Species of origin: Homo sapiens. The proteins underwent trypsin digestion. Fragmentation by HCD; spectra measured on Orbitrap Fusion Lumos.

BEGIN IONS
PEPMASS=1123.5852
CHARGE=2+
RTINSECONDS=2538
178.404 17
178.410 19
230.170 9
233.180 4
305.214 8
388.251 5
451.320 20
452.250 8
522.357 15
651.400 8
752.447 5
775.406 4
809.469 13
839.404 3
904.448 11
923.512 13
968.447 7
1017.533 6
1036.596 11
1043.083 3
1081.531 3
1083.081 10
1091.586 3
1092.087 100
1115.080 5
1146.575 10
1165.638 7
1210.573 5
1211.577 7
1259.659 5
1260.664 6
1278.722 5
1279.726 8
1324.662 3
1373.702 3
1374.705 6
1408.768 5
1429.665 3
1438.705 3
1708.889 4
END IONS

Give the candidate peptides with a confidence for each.
[+304.2071]-M[+15.9949]SGGWELELNGTEAK[+304.2071]
Confidence: secure, 99%
Alternative assignments: none

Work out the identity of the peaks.
mz,ion
451.320,y1
522.357,y2
651.400,y3
752.447,y4
809.469,y5
923.512,y6
1036.596,y7
1165.638,y8
1278.722,y9
452.250,b1
839.404,b5
968.447,b6
1081.531,b7
1210.573,b8
775.406,b5-CH4SO
904.448,b6-CH4SO
1017.533,b7-CH4SO
1146.575,b8-CH4SO
1259.659,b9-CH4SO
1373.702,b10-CH4SO
1091.586,precursor-CH4SO++
1115.080,precursor-NH3++
305.214,intact tag
1211.577,b8 isotope
1260.664,b9-CH4SO isotope
1279.726,y9 isotope

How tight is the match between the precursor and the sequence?
With a calculated m/z of 1123.5846, the error comes to +0.6 ppm.